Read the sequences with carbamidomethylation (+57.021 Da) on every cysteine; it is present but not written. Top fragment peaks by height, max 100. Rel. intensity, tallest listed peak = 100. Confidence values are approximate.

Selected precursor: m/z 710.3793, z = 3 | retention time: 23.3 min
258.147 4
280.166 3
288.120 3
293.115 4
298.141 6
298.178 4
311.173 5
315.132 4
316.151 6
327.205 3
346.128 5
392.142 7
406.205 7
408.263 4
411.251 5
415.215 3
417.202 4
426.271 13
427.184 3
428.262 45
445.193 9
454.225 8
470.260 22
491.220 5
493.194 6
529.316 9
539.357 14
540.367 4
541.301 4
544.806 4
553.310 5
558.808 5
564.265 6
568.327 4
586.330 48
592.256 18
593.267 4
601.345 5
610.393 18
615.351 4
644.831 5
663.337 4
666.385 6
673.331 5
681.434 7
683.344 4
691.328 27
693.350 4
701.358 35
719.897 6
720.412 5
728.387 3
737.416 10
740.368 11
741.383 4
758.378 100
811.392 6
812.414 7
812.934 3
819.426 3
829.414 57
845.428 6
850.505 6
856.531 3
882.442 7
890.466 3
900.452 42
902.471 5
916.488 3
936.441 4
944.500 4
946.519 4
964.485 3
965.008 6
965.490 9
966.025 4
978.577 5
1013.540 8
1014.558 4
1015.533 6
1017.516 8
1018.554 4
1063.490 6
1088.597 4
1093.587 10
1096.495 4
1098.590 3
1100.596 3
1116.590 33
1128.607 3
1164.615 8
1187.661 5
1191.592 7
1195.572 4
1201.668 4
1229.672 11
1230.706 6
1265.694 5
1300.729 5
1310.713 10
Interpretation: VTDEFVKPTVLAAGDGTPVGR, 0.99
Precursor error: -0.2 ppm
Matched intensity: 66%
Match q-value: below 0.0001
Residues the ladder does not order: P18-R21
Matched peaks:
280.166	internal PTV-H2O
298.141	b3-H2O
298.178	internal PTV
315.132	internal AAGD
316.151	b3
327.205	internal KPT
406.205	y9-H2O++
415.215	y9++
426.271	internal VKPT
427.184	b4-H2O
428.262	y4
445.193	b4
493.194	internal TDEF
529.316	y5
558.808	b10++
564.265	a5
568.327	y6-H2O
586.330	y6
592.256	b5
615.351	b11++
663.337	a6
673.331	b6-H2O
683.344	y7-H2O
691.328	b6
701.358	y7
719.897	y15++
740.368	y8-H2O
758.378	y8
811.392	y9-H2O
819.426	b7
829.414	y9
882.442	y10-H2O
900.452	y10
916.488	b8
965.008	y19++
1013.540	y11
1015.533	y20++
1017.516	b9
1088.597	a10
1098.590	b10-H2O
1116.590	b10
1229.672	b11
1300.729	b12
1310.713	y14

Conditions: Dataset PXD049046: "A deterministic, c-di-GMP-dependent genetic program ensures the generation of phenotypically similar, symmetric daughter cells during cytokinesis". Organism of origin: Myxococcus xanthus. Sample details: material: cells; treatment: biotin 100 µM and cephalexin 35 µg/ml; time: 4 h; medium: 1% CTT liquid medium; extract: streptavidin enrichment of biotinylated proteins, on-bead tryptic digest. Digestion: trypsin. Note that the data were acquired on Orbitrap Exploris 480 with HCD fragmentation.